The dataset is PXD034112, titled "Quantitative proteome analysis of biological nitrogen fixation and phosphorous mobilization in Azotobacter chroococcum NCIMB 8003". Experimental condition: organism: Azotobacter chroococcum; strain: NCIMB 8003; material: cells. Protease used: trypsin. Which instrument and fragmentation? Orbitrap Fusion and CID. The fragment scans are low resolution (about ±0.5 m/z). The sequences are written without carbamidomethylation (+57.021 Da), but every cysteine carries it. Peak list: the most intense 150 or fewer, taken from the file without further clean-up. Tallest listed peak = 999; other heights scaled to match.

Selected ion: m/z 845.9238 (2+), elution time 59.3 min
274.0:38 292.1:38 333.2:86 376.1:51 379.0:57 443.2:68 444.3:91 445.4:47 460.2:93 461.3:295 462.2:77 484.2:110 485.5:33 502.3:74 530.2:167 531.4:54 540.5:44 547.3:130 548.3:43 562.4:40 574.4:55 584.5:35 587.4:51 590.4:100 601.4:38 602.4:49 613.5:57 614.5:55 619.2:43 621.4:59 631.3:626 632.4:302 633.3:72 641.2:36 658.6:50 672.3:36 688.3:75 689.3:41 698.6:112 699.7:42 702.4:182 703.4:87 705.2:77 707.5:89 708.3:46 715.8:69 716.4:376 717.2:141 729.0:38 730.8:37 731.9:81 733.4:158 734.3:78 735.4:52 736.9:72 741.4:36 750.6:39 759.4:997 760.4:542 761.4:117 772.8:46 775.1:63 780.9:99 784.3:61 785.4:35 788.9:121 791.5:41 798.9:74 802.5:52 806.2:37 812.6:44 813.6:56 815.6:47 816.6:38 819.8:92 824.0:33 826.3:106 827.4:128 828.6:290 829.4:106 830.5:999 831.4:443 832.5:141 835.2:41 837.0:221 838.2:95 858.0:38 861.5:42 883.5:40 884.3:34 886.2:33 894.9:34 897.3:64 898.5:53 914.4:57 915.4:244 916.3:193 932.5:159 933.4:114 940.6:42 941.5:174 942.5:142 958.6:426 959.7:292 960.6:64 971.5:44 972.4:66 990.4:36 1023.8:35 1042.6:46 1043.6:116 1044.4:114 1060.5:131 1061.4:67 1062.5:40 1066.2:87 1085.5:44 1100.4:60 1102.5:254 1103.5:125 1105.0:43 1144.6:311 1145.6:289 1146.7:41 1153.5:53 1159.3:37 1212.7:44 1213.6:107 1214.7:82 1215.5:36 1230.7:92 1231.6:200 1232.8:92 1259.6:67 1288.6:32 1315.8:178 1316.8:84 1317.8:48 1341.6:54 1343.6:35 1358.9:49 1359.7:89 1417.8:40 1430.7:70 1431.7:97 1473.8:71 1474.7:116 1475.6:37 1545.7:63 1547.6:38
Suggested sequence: FLDGNWQAGAGIQDAK (confident)
Modified residues: none | Chemical formula: C75H111N21O24 | Theoretical neutral mass: 1689.8111 Da | Precursor mass error: +13.0 ppm | Share of listed intensity explained: 51% | Cleavages seen: 12 of 15 | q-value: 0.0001 | Order not shown by the fragments: F1-L2, G4-N5, A15-K16
Explained peaks:
y3 333.2
b3 376.1
y4-H2O 443.2
y4-NH3 444.3
y4 461.3
y4 isotope 462.2
b5-NH3 530.2
b5 547.3
b5 isotope 548.3
y5 574.4
y6-H2O 613.5
y6 631.3
y6 isotope 632.4
y7 702.4
y7 isotope 703.4
b6 733.4
b6 isotope 734.3
y8 759.4
y8 isotope 760.4
y9 830.5
y9 isotope 831.4
parent-H2O++ 837.0
b7 861.5
b8-H2O 914.4
b8-NH3 915.4
b8 932.5
b8 isotope 933.4
y10-NH3 941.5
y10 958.6
y10 isotope 959.7
b9-H2O 971.5
b9-NH3 972.4
b10 1060.5
b10 isotope 1061.4
b11-NH3 1100.4
y11 1144.6
b12-H2O 1212.7
b12-NH3 1213.6
b12-NH3 isotope 1214.7
b12 1230.7
b13-NH3 1341.6
y14 1430.7
b14 1473.8